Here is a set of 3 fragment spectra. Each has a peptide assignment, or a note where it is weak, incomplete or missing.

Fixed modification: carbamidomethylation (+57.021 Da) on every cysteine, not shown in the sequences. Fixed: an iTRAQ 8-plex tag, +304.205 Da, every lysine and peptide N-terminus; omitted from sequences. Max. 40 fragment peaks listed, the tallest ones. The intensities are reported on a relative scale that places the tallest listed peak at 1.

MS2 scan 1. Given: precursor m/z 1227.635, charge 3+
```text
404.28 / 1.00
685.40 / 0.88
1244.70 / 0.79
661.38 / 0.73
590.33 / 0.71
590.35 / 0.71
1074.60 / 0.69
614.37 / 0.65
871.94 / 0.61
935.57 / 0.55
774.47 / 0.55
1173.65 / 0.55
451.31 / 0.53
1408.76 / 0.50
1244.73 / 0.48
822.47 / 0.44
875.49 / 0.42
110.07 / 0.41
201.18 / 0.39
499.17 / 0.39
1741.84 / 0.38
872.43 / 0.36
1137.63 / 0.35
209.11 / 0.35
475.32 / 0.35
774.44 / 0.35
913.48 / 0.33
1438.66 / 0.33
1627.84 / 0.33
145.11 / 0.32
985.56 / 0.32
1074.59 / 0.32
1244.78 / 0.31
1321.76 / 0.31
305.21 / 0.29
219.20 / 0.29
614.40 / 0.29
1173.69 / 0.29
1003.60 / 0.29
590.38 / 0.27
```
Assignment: VADALTQAVAHMDDLPTAM(ox)SALSDLHAYK selected as M+1
Certainty: 65%
Could also be: VADALTQAVAHMDDLP(ox)TAMSALSDLHAYK selected as M+1 [30%]
The fragments leave the site open.
Marked peaks (top candidate):
```text
404.28 / 1.00 = b1
685.40 / 0.88 = unassigned
1244.70 / 0.79 = unassigned
661.38 / 0.73 = b4
590.33 / 0.71 = unassigned
590.35 / 0.71 = b3
1074.60 / 0.69 = b8
614.37 / 0.65 = unassigned
871.94 / 0.61 = b14²⁺
935.57 / 0.55 = y5
774.47 / 0.55 = b5
1173.65 / 0.55 = unassigned
451.31 / 0.53 = y1
1408.76 / 0.50 = y10
1244.73 / 0.48 = b10
822.47 / 0.44 = y4
875.49 / 0.42 = unassigned
110.07 / 0.41 = H immonium
201.18 / 0.39 = unassigned
499.17 / 0.39 = unassigned
1741.84 / 0.38 = unassigned
872.43 / 0.36 = unassigned
1137.63 / 0.35 = y7
209.11 / 0.35 = unassigned
475.32 / 0.35 = b2
774.44 / 0.35 = unassigned
913.48 / 0.33 = unassigned
1438.66 / 0.33 = unassigned
1627.84 / 0.33 = b13
145.11 / 0.32 = unassigned
985.56 / 0.32 = b7-H2O
1074.59 / 0.32 = unassigned
1244.78 / 0.31 = unassigned
1321.76 / 0.31 = y9
305.21 / 0.29 = unassigned
219.20 / 0.29 = unassigned
614.40 / 0.29 = unassigned
1173.69 / 0.29 = b9
1003.60 / 0.29 = unassigned
590.38 / 0.27 = unassigned
```

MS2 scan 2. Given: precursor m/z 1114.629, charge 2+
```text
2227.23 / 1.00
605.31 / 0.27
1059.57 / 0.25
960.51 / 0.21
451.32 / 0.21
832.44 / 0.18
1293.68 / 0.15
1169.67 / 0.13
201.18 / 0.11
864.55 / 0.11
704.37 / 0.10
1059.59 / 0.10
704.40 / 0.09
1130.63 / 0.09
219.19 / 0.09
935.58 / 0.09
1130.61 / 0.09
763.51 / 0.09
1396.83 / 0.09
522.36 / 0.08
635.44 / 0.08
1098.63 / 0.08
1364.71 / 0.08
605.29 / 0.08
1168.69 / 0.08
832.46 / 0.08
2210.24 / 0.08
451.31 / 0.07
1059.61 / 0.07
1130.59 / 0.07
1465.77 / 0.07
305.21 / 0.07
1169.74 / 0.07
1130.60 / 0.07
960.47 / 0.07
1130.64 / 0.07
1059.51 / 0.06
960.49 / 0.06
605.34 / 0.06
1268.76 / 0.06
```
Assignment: GQN(deam)VQQVAYATGALAK
Certainty: 70%
Could also be: GQ(deam)NVQQVAYATGALAK [25%]
The fragments leave the site open.
Marked peaks (top candidate):
```text
2227.23 / 1.00 = unassigned
605.31 / 0.27 = b3
1059.57 / 0.25 = b7
960.51 / 0.21 = b6
451.32 / 0.21 = y1
832.44 / 0.18 = b5
1293.68 / 0.15 = b9
1169.67 / 0.13 = y9
201.18 / 0.11 = unassigned
864.55 / 0.11 = y6
704.37 / 0.10 = unassigned
1059.59 / 0.10 = unassigned
704.40 / 0.09 = b4
1130.63 / 0.09 = unassigned
219.19 / 0.09 = unassigned
935.58 / 0.09 = y7
1130.61 / 0.09 = b8
763.51 / 0.09 = y5
1396.83 / 0.09 = y11
522.36 / 0.08 = y2
635.44 / 0.08 = y3
1098.63 / 0.08 = y8
1364.71 / 0.08 = b10
605.29 / 0.08 = unassigned
1168.69 / 0.08 = unassigned
832.46 / 0.08 = unassigned
2210.24 / 0.08 = unassigned
451.31 / 0.07 = unassigned
1059.61 / 0.07 = unassigned
1130.59 / 0.07 = unassigned
1465.77 / 0.07 = b11
305.21 / 0.07 = unassigned
1169.74 / 0.07 = unassigned
1130.60 / 0.07 = unassigned
960.47 / 0.07 = unassigned
1130.64 / 0.07 = unassigned
1059.51 / 0.06 = unassigned
960.49 / 0.06 = unassigned
605.34 / 0.06 = unassigned
1268.76 / 0.06 = y10
```

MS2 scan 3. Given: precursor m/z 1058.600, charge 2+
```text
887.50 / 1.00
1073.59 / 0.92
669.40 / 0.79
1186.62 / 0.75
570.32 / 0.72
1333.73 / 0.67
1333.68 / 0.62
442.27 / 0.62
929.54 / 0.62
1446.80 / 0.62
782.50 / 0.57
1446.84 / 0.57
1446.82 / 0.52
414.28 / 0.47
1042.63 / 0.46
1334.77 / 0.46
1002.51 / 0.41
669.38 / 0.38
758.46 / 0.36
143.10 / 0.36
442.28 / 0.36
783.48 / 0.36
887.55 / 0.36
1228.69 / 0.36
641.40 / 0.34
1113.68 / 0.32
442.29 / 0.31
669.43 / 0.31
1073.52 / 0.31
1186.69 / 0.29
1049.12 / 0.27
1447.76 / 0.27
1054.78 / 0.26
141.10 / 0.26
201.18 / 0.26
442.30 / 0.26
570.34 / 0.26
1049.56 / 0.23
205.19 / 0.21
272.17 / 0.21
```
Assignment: HQVLFIADEIQTGLAR selected as M+1
Certainty: 99%
Chemical formula: C88[13C]7H155N26[15N]O27
Bonds covered: 9 of 15
Marked peaks:
```text
887.50 / 1.00 = y8
1073.59 / 0.92 = unassigned
669.40 / 0.79 = b3
1186.62 / 0.75 = y11
570.32 / 0.72 = b2
1333.73 / 0.67 = y12
1333.68 / 0.62 = unassigned
442.27 / 0.62 = b1
929.54 / 0.62 = b5
1446.80 / 0.62 = y13
782.50 / 0.57 = b4
1446.84 / 0.57 = unassigned
1446.82 / 0.52 = unassigned
414.28 / 0.47 = a1
1042.63 / 0.46 = b6
1334.77 / 0.46 = unassigned
1002.51 / 0.41 = y9
669.38 / 0.38 = unassigned
758.46 / 0.36 = y7
143.10 / 0.36 = unassigned
442.28 / 0.36 = unassigned
783.48 / 0.36 = unassigned
887.55 / 0.36 = unassigned
1228.69 / 0.36 = b8
641.40 / 0.34 = a3
1113.68 / 0.32 = b7
442.29 / 0.31 = unassigned
669.43 / 0.31 = unassigned
1073.52 / 0.31 = unassigned
1186.69 / 0.29 = unassigned
1049.12 / 0.27 = unassigned
1447.76 / 0.27 = unassigned
1054.78 / 0.26 = unassigned
141.10 / 0.26 = unassigned
201.18 / 0.26 = unassigned
442.30 / 0.26 = unassigned
570.34 / 0.26 = unassigned
1049.56 / 0.23 = p-NH3²⁺
205.19 / 0.21 = unassigned
272.17 / 0.21 = unassigned
```

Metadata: The sample was sourced from Felis catus. Cleaved with trypsin. Instrument = TripleTOF 5600.